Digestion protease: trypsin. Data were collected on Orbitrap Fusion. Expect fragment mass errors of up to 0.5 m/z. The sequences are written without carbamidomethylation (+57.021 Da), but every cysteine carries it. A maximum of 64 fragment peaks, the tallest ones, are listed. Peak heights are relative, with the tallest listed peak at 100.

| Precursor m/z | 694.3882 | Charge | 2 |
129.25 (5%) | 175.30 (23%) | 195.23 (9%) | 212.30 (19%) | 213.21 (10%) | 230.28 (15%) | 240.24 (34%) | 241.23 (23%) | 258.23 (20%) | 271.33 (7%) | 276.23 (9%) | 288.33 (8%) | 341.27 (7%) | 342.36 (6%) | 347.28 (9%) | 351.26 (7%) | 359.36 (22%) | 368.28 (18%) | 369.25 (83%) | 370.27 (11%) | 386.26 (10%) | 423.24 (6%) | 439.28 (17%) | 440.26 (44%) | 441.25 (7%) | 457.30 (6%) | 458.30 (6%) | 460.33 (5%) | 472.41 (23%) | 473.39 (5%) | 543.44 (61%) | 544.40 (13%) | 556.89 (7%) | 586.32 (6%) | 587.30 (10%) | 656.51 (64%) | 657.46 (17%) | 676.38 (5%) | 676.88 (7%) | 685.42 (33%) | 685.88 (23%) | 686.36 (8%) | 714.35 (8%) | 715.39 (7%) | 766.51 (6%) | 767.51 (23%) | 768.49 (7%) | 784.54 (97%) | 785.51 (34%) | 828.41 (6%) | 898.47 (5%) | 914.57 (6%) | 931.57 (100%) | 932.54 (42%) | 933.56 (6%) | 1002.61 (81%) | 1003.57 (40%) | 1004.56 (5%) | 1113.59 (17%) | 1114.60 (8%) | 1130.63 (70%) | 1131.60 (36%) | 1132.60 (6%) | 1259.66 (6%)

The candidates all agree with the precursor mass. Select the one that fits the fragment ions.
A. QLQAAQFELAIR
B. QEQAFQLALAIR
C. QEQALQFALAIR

It's B: QEQAFQLALAIR. Tally of matched b and y ions: 7 for A, 14 for B and 12 for C.

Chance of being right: 99%
Ion assignments: y8 (931.57); y7 (784.54); b3-NH3 (369.25); y9 (1002.61); y10 (1130.63); y6 (656.51); y5 (543.44); b4-NH3 (440.26); y8 isotope (932.54); y9 isotope (1003.57); y10 isotope (1131.60); b2-H2O (240.24); y7 isotope (785.51); precursor-H2O^2+ (685.42); y4 (472.41); y1 (175.30); y7-NH3 (767.51); y3 (359.36); b2 (258.23); b3-H2O (368.28); y10-NH3 (1113.59); y6 isotope (657.46); b4-H2O (439.28); a2 (230.28); y5 isotope (544.40); b3-NH3 isotope (370.27); b3 (386.26); b5-NH3 (587.30); b6-H2O (714.35); y2 (288.33); y10-NH3 isotope (1114.60); b4-NH3 isotope (441.25); y3-H2O (341.27); y2-NH3 (271.33); y7-NH3 isotope (768.49); y7-H2O (766.51); b5-H2O (586.32); y8-NH3 (914.57); y11 (1259.66); b4 (457.30); b7-NH3 (828.41); b8-H2O (898.47); y4 isotope (473.39)